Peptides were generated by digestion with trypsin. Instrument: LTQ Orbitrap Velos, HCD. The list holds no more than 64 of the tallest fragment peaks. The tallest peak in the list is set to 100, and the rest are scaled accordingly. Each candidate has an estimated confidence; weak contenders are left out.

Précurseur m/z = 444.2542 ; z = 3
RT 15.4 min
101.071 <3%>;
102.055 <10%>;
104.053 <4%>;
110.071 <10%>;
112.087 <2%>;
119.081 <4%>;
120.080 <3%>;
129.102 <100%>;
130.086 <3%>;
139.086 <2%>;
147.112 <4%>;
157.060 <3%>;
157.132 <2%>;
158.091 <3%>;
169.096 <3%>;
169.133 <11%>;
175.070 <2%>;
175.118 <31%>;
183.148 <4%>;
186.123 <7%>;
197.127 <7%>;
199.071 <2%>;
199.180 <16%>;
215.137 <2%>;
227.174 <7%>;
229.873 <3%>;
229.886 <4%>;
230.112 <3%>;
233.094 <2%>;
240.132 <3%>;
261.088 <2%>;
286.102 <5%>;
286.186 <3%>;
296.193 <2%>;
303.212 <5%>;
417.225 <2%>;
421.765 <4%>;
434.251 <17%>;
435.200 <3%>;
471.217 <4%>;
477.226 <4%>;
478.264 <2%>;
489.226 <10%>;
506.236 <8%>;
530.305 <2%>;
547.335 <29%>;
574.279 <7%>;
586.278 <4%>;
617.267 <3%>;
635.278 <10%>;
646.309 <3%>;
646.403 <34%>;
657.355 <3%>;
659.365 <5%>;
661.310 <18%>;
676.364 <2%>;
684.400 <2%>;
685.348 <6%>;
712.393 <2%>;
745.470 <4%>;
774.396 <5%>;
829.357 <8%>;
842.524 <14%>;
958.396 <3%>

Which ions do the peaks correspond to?
102.055 = imm(E), 104.053 = imm(M), 112.087 = imm(R-NH3), 158.091 = y1-NH3, 169.096 = b2-NH3, 175.118 = y1, 186.123 = b2, 286.186 = y2-NH3, 296.193 = PVV internal, 303.212 = y2, 417.225 = y3-NH3, 421.765 = y7 2+, 434.251 = y3, 471.217 = b5-H2O, 489.226 = b5, 530.305 = y4-NH3, 547.335 = y4, 586.278 = b6, 646.403 = y5, 657.355 = a7, 685.348 = b7, 745.470 = y6, 842.524 = y7

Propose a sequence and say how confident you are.
GKSSEPVVIMKR, 98%
Apparently also in the isolation window: LKMEGHEAMER, charge 3, m/z 444.21; its peaks: 435.200 = y3, 506.236 = y4, 635.278 = y5, 829.357 = y7, 958.396 = y8